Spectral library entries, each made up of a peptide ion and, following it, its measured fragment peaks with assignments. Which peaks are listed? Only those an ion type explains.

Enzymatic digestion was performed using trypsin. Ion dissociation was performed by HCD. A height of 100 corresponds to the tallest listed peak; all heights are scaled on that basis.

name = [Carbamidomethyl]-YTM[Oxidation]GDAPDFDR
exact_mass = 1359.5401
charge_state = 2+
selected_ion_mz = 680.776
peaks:
120.081,"4" [Imm-F];136.075,"8" [Imm-Y];175.119,"18" [y1];193.097,"100" [a1];290.147,"3" [y2]
294.144,"10" [a2];304.129,"5" [b2-H2O];320.091,"3" [internal M[Oxidation]GD];322.139,"7" [b2];437.213,"14" [y3]
451.160,"3" [b3-H2O];552.240,"3" [y4];649.292,"19" [y5];720.329,"29" [y6];835.350,"4" [y7]
975.417,"17" [y9-CH4SO];1039.414,"14" [y9];1140.466,"6" [y10]
END
Posterior probability: 85%